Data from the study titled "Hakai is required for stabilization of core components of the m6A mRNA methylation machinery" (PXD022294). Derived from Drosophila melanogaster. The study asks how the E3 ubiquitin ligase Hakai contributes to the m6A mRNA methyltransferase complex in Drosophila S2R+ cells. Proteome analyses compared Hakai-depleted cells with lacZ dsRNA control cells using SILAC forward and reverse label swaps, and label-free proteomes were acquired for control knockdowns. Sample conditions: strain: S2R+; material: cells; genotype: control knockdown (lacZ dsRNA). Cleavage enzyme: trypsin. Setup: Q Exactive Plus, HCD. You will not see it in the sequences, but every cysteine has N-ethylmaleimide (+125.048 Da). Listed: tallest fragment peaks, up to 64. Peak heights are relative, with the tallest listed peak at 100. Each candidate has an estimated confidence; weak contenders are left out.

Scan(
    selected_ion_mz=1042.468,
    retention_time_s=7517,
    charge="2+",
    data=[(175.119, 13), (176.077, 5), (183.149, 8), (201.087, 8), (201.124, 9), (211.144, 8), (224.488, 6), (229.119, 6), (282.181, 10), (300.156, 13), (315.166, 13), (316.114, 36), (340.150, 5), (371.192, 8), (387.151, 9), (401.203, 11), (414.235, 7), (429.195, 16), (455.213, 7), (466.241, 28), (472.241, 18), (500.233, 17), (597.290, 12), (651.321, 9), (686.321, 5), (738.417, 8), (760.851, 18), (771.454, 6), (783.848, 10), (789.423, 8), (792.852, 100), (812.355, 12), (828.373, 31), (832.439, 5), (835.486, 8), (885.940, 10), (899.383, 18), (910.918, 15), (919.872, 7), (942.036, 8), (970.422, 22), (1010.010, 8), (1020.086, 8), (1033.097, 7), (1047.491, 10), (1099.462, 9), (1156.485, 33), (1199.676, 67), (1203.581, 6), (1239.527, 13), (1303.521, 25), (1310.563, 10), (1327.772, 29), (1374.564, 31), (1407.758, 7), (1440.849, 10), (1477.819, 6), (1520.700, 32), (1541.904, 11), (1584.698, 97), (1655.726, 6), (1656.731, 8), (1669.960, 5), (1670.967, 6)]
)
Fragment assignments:
y1	175.119
PL-CO internal	183.149
b2	201.087
DL-CO internal	201.124
PL internal	211.144
DL internal	229.119
LAP internal	282.181
DLA internal	300.156
b3	316.114
a4	401.203
b4	429.195
y4	466.241
a5	472.241
b5	500.233
b6	597.290
y16-CH4SO^2	760.851
y16-H2O^2	783.848
y16^2	792.852
y8	812.355
y17^2	828.373
y9	899.383
y10	970.422
y11	1099.462
y12	1156.485
y13-CH4SO	1239.527
y13	1303.521
y14-CH4SO	1310.563
y14	1374.564
y16-CH4SO	1520.700
y16	1584.698
y17	1655.726
y17+i	1656.731
Assignment: AEDLAPLAM(+15.99)GEASGSSDFGSR
Probability correct: 0.99
Mods: oxidation on M9 | Molecular formula: C85H134N24O35S | Theoretical neutral mass: 2082.9164 Da | Bonds covered: 14 of 20 | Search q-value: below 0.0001 | Measured neutral mass: 2082.921 Da